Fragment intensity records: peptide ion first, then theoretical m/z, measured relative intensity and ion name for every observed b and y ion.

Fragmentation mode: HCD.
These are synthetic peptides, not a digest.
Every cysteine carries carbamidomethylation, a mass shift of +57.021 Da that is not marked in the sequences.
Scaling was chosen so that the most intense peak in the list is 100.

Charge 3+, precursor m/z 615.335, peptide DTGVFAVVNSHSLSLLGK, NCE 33
147.113 [54] <y1>
159.113 [8] <y3++>
204.134 [59] <y2>
217.082 [37] <b2>
274.103 [56] <b3>
317.218 [40] <y3>
373.172 [30] <b4>
430.302 [10] <y4>
517.334 [12] <y5>
528.296 [26] <y10++>
577.830 [41] <y11++>
627.364 [50] <y12++>
630.419 [10] <y6>
662.883 [53] <y13++>
717.451 [28] <y7>
736.417 [100] <y14++>
785.951 [12] <y15++>
814.462 [36] <y16++>
849.446 [7] <b17++>
854.509 [17] <y8>
941.541 [18] <y9>
1055.584 [54] <y10>
1154.653 [29] <y11>
1253.721 [11] <y12>

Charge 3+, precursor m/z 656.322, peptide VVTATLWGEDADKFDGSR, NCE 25
175.119 [1] <y1>
199.144 [16] <b2>
300.192 [3] <b3>
319.172 [3] <y3>
355.185 [1] <y6++>
371.229 [1] <b4>
434.199 [1] <y4>
448.217 [1] <y8++>
472.277 [1] <b5>
570.252 [1] <y10++>
581.268 [2] <y5>
598.763 [12] <y11++>
691.802 [24] <y12++>
709.363 [2] <y6>
748.344 [14] <y13++>
798.868 [24] <y14++>
824.390 [1] <y7>
834.387 [17] <y15++>
884.910 [100] <y16++>
895.427 [1] <y8>
934.445 [6] <y17++>
1010.454 [2] <y9>
1196.518 [6] <y11>
1382.597 [3] <y12>

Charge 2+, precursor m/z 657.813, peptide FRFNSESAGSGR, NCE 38
175.119 [69] <y1>
232.140 [14] <y2>
304.177 [34] <b2>
376.194 [21] <y4>
447.231 [18] <y5>
534.263 [70] <y6>
565.288 [14] <b4>
652.320 [5] <b5>
663.306 [21] <y7>
750.338 [44] <y8>
781.363 [30] <b6>
864.381 [52] <y9>
868.395 [14] <b7>
939.432 [20] <b8>
996.453 [20] <b9>
1011.449 [100] <y10>
1083.485 [5] <b10>
1140.507 [13] <b11>

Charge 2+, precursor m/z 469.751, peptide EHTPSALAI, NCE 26
132.102 [70] <y1>
203.139 [73] <y2>
267.109 [7] <b2>
312.143 [3] <b6++>
316.223 [2] <y3>
368.156 [24] <b3>
368.685 [19] <b7++>
404.203 [8] <b8++>
552.241 [2] <b5>
571.345 [1] <y6>
623.278 [66] <b6>
736.362 [100] <b7>
807.400 [70] <b8>

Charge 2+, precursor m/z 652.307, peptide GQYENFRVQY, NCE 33
182.081 [18] <y1>
186.087 [100] <b2>
310.140 [6] <y2>
349.151 [13] <b3>
409.208 [2] <y3>
478.193 [2] <b4>
497.741 [2] <b8++>
565.309 [28] <y4>
712.378 [30] <y5>
826.421 [90] <y6>
895.406 [20] <b7>
955.463 [92] <y7>
994.474 [9] <b8>
1118.526 [98] <y8>
1122.533 [4] <b9>

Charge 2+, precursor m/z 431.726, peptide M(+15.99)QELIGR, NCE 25
175.119 [4] <y1>
229.658 [1] <y4++>
232.140 [47] <y2>
276.101 [33] <b2>
345.224 [37] <y3>
405.144 [21] <b3>
458.309 [69] <y4>
518.228 [13] <b4>
587.351 [100] <y5>
631.312 [3] <b5>
688.333 [1] <b6>
715.410 [21] <y6>

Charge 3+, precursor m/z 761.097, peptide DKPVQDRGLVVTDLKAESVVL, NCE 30
132.102 [69] <y1>
231.170 [81] <y2>
244.129 [72] <b2>
341.182 [8] <b3>
505.275 [14] <b9++>
546.313 [5] <y5>
554.809 [29] <b10++>
604.343 [24] <b11++>
654.867 [11] <b12++>
712.381 [64] <b13++>
768.923 [39] <b14++>
832.970 [17] <b15++>
868.489 [14] <b16++>
933.010 [21] <b17++>
976.526 [19] <b18++>
1009.543 [11] <b9>
1019.581 [100] <y19++>
1026.060 [39] <b19++>
1075.594 [22] <b20++>
1108.611 [16] <b10>
1207.679 [14] <b11>
1423.754 [12] <b13>
1536.838 [13] <b14>

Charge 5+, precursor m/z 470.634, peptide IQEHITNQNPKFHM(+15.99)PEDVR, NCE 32
175.119 [11] <y1>
242.150 [4] <b2>
254.629 [1] <b4++>
274.187 [100] <y2>
308.158 [25] <y5++>
371.193 [2] <b3>
381.676 [4] <y6++>
389.214 [9] <y3>
418.717 [2] <b7++>
424.545 [4] <y10+++>
435.230 [1] <b11+++>
450.206 [1] <y7++>
505.245 [1] <y12+++>
508.251 [9] <b4>
518.257 [10] <y4>
523.740 [4] <y8++>
539.767 [14] <b9++>
543.260 [1] <y13+++>
576.942 [2] <y14+++>
587.787 [3] <y9++>
588.294 [3] <b10++>
615.310 [69] <y5>
636.314 [17] <y10++>
660.323 [3] <y16+++>
693.335 [4] <y11++>
757.364 [2] <y12++>
762.345 [4] <y6>
814.386 [1] <y13++>
864.910 [2] <y14++>
899.404 [2] <y7>
1046.472 [1] <y8>

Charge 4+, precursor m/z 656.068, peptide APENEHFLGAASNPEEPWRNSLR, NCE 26
169.097 [7] <b2>
175.119 [3] <y1>
298.140 [2] <b3>
339.646 [5] <b6++>
413.180 [25] <b7++>
428.555 [9] <y10+++>
464.759 [6] <y7++>
466.569 [2] <y11+++>
469.722 [16] <b8++>
498.233 [17] <b9++>
519.259 [2] <y13+++>
529.281 [10] <y8++>
533.751 [18] <b10++>
541.225 [2] <b5>
569.270 [10] <b11++>
593.802 [4] <y9++>
612.786 [4] <b12++>
642.328 [73] <y10++>
669.807 [6] <b13++>
678.284 [16] <b6>
694.349 [3] <y18+++>
699.350 [25] <y11++>
737.363 [2] <y19+++>
742.866 [46] <y12++>
775.377 [14] <y20+++>
778.384 [33] <y13++>
813.903 [15] <y14++>
818.391 [33] <y21+++>
825.353 [11] <b7>
842.414 [100] <y15++>
850.742 [25] <y22+++>
898.956 [24] <y16++>
928.511 [2] <y7>
938.437 [3] <b8>
972.490 [5] <y17++>
995.458 [4] <b9>
1066.495 [6] <b10>
1137.532 [3] <b11>